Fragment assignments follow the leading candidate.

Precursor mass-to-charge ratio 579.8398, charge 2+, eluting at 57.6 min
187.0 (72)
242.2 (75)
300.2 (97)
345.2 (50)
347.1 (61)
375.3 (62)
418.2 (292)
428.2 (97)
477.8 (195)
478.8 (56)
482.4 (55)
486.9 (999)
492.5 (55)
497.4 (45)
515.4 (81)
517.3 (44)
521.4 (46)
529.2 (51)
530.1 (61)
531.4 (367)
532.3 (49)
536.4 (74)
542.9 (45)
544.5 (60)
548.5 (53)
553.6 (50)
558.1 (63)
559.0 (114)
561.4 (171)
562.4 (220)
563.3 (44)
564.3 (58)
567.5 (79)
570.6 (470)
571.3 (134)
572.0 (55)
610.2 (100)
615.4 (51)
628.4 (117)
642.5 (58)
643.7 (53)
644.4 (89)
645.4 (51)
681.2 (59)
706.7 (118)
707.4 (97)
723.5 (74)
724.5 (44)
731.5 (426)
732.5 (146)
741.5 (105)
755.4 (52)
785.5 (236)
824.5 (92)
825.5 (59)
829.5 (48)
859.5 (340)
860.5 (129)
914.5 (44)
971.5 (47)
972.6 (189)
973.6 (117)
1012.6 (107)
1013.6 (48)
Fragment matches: {"418.2": "y(4)", "531.4": "y(5)", "644.4": "y(6)", "731.5": "y(7)", "859.5": "y(8)", "972.6": "y(9)", "486.9": "y(9)++", "536.4": "y(10)++", "187.0": "b(2)", "300.2": "b(3)", "428.2": "b(4)", "515.4": "b(5)", "628.4": "b(6)", "741.5": "b(7)", "1012.6": "b(10)", "477.8": "y(9)-H2O++", "497.4": "b(5)-H2O", "723.5": "b(7)-H2O", "570.6": "parent-H2O++", "532.3": "y(5) iso1", "732.5": "y(7) iso1", "860.5": "y(8) iso1", "973.6": "y(9) iso1", "1013.6": "b(10) iso1"}
Best match: SVIQSLIN(deam)GVK [95%]
Modifications: deamidation on N8 | Error: -0.5 ppm | Share of listed intensity explained: 61% | Bonds covered: 8 of 10 | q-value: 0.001 | Observed mass: 1157.665 Da | Order taken from the database: N8-V10

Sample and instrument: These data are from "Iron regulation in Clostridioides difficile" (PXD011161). Organism of origin: Clostridioides difficile 050-P50-2011. Recorded for this sample: material: cells (cytoplasmic proteome); genotype: wild type; treatment: high iron; dose: 15 µM iron; time: exponential growth phase; medium: Clostridium difficile minimal medium (CDMM). The sample was digested using trypsin. Fragment spectra were generated by CID and measured on LTQ Orbitrap Elite. Expect fragment mass errors of up to 0.5 m/z.